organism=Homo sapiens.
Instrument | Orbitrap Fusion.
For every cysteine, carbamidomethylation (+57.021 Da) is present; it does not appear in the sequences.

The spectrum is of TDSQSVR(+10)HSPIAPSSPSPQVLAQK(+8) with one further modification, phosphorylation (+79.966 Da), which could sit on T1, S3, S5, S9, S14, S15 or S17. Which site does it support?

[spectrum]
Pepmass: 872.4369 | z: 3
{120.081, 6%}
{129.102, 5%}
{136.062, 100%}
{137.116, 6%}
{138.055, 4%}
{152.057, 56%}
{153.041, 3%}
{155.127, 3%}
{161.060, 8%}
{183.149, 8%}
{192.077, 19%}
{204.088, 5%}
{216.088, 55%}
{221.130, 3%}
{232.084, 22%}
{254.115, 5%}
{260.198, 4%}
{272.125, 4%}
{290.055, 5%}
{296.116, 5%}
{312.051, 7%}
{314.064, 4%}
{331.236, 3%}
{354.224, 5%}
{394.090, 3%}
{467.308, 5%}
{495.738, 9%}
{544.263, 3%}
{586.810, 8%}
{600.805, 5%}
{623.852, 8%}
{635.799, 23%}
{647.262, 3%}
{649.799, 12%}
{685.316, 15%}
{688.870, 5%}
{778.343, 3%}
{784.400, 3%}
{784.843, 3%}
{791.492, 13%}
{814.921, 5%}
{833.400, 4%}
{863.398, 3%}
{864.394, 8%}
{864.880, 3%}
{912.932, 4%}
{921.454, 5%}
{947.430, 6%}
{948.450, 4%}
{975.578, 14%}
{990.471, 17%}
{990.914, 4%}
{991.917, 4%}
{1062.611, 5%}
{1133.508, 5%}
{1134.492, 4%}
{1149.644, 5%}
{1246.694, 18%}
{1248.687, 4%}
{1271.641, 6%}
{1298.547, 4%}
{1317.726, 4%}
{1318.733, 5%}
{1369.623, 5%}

It is S9, and not S5, that fits b7 at 784.400 and b8 at 921.454. Fits S9, not S14: y12++ at 623.852, b11++ at 649.799 and y12 at 1246.694. When tested against b7 at 784.400 and b8 at 921.454, the placement at S9 holds and the placement at S3 does not. It is on S9, making the peptide TDSQSVR(+10)HS(ph)PIAPSSPSPQVLAQK(+8).

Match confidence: good, 90%
Assignments: 137.116 is y1-H2O, 155.127 is y1, 254.115 is int(PSS-H2O), 272.125 is int(PSS), 354.224 is y3, 467.308 is y4, 495.738 is b9-H3PO4++, 544.263 is b10-H3PO4++, 600.805 is b11-H3PO4++, 623.852 is y12++, 649.799 is b11++, 685.316 is b12++, 784.400 is b7, 791.492 is y7, 912.932 is b17++, 921.454 is b8, 975.578 is y9, 990.471 is b9-H3PO4, 1062.611 is y10, 1149.644 is y11, 1246.694 is y12, 1271.641 is b12-H3PO4, 1317.726 is y13, 1318.733 is y13 13C, 1369.623 is b12